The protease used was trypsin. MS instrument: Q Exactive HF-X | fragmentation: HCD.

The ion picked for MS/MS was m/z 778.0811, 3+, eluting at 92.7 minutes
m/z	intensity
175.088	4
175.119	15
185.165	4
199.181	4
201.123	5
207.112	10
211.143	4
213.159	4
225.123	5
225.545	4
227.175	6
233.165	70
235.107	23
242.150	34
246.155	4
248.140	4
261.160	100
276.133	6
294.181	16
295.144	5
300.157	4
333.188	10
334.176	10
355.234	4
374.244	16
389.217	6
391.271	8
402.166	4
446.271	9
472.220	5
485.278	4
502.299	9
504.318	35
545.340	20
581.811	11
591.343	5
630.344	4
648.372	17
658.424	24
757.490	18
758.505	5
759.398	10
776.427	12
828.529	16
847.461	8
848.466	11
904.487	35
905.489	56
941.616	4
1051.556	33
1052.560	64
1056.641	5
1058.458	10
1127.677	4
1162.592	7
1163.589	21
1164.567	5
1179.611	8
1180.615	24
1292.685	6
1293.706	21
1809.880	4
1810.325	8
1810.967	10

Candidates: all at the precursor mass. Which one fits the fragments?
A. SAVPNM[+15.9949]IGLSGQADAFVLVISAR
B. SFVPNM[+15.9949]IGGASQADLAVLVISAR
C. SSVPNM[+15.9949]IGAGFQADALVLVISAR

It's B: SFVPNM[+15.9949]IGGASQADLAVLVISAR. Matching b and y ions: 7 for A, 13 for B and 10 for C.

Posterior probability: 99%
Ion assignments: 658.424 is y6 | 235.107 is b2 | 545.340 is y5 | 757.490 is y7 | 828.529 is y8 | 175.119 is y1 | 333.188 is y3 | 334.176 is b3 | 207.112 is a2 | 446.271 is y4 | 1056.641 is y10 | 246.155 is y2 | 941.616 is y9 | 1127.677 is y11